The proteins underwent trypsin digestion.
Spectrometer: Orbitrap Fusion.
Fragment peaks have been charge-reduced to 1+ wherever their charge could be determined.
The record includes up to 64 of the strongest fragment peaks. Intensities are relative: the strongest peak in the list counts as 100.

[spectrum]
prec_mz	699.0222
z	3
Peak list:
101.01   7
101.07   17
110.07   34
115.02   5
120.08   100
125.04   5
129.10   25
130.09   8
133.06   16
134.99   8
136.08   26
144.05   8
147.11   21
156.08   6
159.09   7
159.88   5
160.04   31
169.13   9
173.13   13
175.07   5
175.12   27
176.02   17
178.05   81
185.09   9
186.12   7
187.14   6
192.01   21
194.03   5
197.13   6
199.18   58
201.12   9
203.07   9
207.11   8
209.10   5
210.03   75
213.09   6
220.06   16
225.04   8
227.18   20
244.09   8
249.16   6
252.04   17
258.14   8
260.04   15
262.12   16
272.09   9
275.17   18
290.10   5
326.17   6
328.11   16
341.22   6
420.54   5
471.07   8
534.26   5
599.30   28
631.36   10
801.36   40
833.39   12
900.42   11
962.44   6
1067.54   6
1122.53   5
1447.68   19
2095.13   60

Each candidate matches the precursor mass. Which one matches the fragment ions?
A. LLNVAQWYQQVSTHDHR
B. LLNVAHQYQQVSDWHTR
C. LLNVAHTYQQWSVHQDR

B, sequence LLNVAHQYQQVSDWHTR. b and y ions matched: 3 for A, 9 for B and 4 for C.

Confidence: very high
Annotated peaks: {"y1+ +R": 175.12, "y3++ +HT": 207.11, "y4+ +W": 599.30, "y6+ +SD": 801.36, "y7+ +V": 900.42, "y11+": 1447.68, "b2+ +LL": 227.18, "b3+ +N": 341.22, "b9+": 1067.54, "b6-NH3+": 631.36, "b14-NH3++": 833.39, "a2+": 199.18, "Imm-Q": 101.07, "Imm-H": 110.07, "Imm-Y": 136.08, "Imm-W": 159.09}